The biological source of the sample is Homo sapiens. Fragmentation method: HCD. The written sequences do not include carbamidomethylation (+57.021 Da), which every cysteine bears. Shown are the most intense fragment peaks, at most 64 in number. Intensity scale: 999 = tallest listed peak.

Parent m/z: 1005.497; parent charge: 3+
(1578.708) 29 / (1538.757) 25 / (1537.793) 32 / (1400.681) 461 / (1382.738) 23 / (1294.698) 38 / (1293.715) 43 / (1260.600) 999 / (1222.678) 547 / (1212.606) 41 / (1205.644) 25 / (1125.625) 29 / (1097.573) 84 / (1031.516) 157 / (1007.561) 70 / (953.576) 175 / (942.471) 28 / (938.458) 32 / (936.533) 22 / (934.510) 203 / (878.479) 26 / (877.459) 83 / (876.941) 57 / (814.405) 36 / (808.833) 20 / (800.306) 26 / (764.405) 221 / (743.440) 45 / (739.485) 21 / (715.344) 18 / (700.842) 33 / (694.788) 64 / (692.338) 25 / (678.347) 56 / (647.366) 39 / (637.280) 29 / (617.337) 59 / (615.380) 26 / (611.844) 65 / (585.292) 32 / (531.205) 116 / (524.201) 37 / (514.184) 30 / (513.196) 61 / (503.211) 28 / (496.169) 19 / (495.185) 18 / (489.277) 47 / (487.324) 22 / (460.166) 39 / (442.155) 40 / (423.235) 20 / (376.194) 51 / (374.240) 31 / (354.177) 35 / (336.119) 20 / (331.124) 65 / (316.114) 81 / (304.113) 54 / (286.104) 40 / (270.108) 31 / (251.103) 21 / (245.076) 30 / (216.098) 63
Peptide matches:
* FKETTLSYYKSQDEAPGDPIQQLNLK at M+1 (70%)
* FKETTLSYYKSQ(deam)DEAPGDPIQQLNLK (20%)
Either deamidation, or the instrument picked a heavier isotope.
Source protein: Fermitin family homolog 3 (FERMT3, Q86UX7)
Location: 380-405
Protein's organism: Homo sapiens
Measured neutral mass: 3013.469 Da (M+1 peak)
Identified fragments for the first candidate: PGD internal = 270.108; DEA internal = 316.114; SQD internal = 331.124; y3 = 374.240; SQDE internal = 460.166; y4 = 487.324; y11^2+ = 611.844; y5 = 615.380; y12^2+ = 647.366; y6 = 743.440; y16^2+ = 876.941; y8 = 953.576; y10 = 1125.625; y11-NH3 = 1205.644; y11 = 1222.678; y12 = 1293.715; y14 = 1537.793